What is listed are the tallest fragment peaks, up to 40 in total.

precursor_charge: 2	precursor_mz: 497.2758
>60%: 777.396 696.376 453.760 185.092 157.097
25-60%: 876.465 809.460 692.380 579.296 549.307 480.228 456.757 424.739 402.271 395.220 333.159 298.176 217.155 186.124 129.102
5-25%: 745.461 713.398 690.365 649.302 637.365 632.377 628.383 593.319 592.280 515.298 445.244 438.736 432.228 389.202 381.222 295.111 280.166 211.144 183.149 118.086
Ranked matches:
* SPLFM[Oxidation]GKVV - secure, 99%
Modified residues: oxidation on M5; Molecular formula: C46H76N10O12S; Calculated mass: 992.5365 Da; Explained intensity: 78%; Cleavages seen: 8 of 8; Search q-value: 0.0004; From protein: Alpha-1-antitrypsin (SERPINA1, P01009); Protein positions: 405-413; Precursor neutral mass: 992.537 Da
Peak labels:
118.086 y1
157.097 a2
183.149 int. PL-CO
185.092 b2
186.124 int. GK
211.144 int. PL
217.155 y2
280.166 b3-H2O
295.111 int. FM[Oxidation]
298.176 b3
333.159 int. M[Oxidation]GK
389.202 b7^2
402.271 y4
432.228 int. M[Oxidation]GKV
438.736 b8^2
445.244 b4
453.760 y8^2
480.228 int. FM[Oxidation]GK
549.307 y5
592.280 b5
632.377 y6-CH4SO
649.302 b6
690.365 int. PLFM[Oxidation]GK
696.376 y6
713.398 b7-CH4SO
745.461 y7-CH4SO
777.396 b7
809.460 y7
876.465 b8

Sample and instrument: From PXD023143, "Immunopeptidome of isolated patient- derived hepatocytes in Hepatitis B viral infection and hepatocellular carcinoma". Species of origin: Homo sapiens. Experimental condition: extract: HLA-I bound peptides (immunoprecipitation). Protease: none. Instrument: Orbitrap Fusion Lumos, HCD.